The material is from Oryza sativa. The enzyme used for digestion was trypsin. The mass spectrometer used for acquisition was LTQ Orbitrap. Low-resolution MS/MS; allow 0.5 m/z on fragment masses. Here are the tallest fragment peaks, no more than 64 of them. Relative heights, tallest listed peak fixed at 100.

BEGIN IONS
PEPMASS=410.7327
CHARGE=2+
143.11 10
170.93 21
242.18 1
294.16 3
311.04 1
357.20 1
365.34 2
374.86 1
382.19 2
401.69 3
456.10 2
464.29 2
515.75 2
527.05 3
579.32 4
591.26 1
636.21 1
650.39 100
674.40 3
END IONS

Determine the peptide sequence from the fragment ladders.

The neutral mass is 819.451 Da for the 2+ precursor at m/z 410.7327.

With water plus a proton (19.018) as the starting point, the y ladder from the C-terminus reads:
y2 294.16: +275.14 = a mass that would fit C(+57.02) + D, or F + K/Q, or K/Q + M(+15.99)
y3 365.34: +71.18 = A
y4 464.29: +98.95 = V
y5 579.32: +115.03 = D
y6 650.39: +71.07 = A
What remains between the final y ion and the whole peptide (MH+)? 170.07 = a mass that would fit A + V, or G + L/I

b fragments, read from the N-terminus, starting with one proton (1.007):
b2 170.93: +169.92 = a mass that would fit A + V, or G + L/I
b3 242.18: +71.25 = A
b4 357.20: +115.02 = D
b5 456.10: +98.90 = V
b7 674.40: +218.30 = a mass that would fit A + F, or A + M(+15.99), or M + S
End of the b ladder to MH+ - H2O: 128.05 = K/Q

Across the two ladders, b 674.40 to the complement of y 294.16: 147.09 = F

These steps get as far as [gap 169.92]ADVAF(K/Q), leaving the gaps open.

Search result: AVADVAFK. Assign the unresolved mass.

169.92 Da is AV, whose residues add up to 170.106.
Calculated mass 819.449 Da; observed 819.451 Da.

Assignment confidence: high
Peaks accounted for:
m/z 294.16: y2
m/z 365.34: y3
m/z 464.29: y4
m/z 579.32: y5
m/z 650.39: y6
m/z 170.93: b2
m/z 242.18: b3
m/z 357.20: b4
m/z 456.10: b5
m/z 674.40: b7
m/z 143.11: a2
m/z 401.69: precursor-H2O^2